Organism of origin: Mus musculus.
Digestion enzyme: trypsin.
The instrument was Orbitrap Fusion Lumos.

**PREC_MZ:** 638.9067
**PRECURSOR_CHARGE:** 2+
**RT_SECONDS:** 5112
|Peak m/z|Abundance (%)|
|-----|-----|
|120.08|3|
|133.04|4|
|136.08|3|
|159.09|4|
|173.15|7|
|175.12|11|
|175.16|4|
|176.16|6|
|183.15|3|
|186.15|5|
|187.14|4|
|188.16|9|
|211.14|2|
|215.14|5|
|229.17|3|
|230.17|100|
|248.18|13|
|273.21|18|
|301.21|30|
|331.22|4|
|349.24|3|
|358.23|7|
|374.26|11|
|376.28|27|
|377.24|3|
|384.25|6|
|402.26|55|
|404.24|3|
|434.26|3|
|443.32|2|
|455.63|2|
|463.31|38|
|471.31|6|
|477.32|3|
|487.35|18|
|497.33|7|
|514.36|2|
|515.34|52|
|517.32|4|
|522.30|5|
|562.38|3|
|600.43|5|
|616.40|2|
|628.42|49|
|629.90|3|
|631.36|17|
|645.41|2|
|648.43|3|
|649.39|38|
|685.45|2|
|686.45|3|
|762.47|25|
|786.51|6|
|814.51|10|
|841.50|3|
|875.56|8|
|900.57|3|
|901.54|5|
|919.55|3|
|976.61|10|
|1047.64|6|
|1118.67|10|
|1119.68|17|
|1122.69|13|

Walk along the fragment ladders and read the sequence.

Taking the precursor at m/z 638.9067 with its charge of 2+, we get a neutral mass of 1275.799 Da.

Starting from water plus a proton (19.018), the y series reads from the C-terminus:
y1 376.28: +357.26 = K(+229.16)
y2 463.31: +87.03 = S
y3 649.39: +186.08 = W
y4 762.47: +113.08 = L/I
y5 875.56: +113.09 = L/I
y6 976.61: +101.05 = T
Last y ion to whole peptide (MH+): 300.20 = A with the terminal +229.16

The b ions, taken from the N-terminus, build up from a proton (1.007):
b1 301.21: +300.20 = A with the terminal +229.16
b2 402.26: +101.05 = T
b3 515.34: +113.08 = L/I
b4 628.42: +113.08 = L/I
b5 814.51: +186.09 = W
b6 901.54: +87.03 = S
Remainder from the last b ion to MH+ minus water: 357.26 = K(+229.16)

Record: peptide (tmt)-ATILWSK(tmt), matched; mass 1275.796 Da, calculated. These steps cannot tell L from I.

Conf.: 0.99
Peak assignments: immonium W 159.09; internal TI-28 187.14; internal TI 215.14; intact tag 230.17; a1 273.21; b1 301.21; a2 374.26; y1 376.28; b2-18 384.25; b2 402.26; y2 463.31; a3 487.35; b3-18 497.33; b3 515.34; a4 600.43; b4 628.42; precursor-18^2+ 629.90; y3 649.39; y4 762.47; a5 786.51; b5 814.51; y5 875.56; b6 901.54; y6 976.61
Probable co-eluting peptide: (tmt)-SSLNPILFR (2+, m/z 638.39): y1 175.12; b2 404.24; b3 517.32; b4 631.36; y5 645.41; b6 841.50